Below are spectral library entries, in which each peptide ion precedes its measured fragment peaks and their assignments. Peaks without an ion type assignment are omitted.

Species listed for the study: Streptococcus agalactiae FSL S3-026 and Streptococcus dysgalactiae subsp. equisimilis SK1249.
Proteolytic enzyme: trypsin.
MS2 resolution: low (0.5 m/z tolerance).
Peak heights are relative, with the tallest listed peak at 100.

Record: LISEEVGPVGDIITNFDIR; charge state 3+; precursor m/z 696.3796
```text
288.3 (10%) (y_2+)
383.3 (12%) (y_6++)
403.3 (10%) (y_3+)
439.7 (16%) (y_7++)
550.3 (16%) (y_4+)
572.4 (11%) (b_5+)
582.5 (20%) (y_10++)
605.5 (62%) (b_12++)
662.1 (100%) (b_13++)
664.4 (30%) (y_5+)
665.5 (11%) (y_5+ iso1)
671.4 (40%) (b_6+)
672.5 (15%) (b_6+ iso1)
680.7 (21%) (y_12++)
708.9 (29%) (y_13++)
712.6 (20%) (b_14++)
758.7 (18%) (y_14++)
765.4 (60%) (y_6+)
766.4 (25%) (y_6+ iso1)
843.3 (22%) (b_16++)
878.5 (42%) (y_7+)
879.6 (21%) (y_7+ iso1)
900.8 (15%) (b_17++)
924.5 (13%) (b_9+)
931.2 (21%) (y_17++)
957.3 (32%) (b_18++)
1096.5 (10%) (b_11+)
1209.6 (17%) (b_12+)
```
How sure: highly likely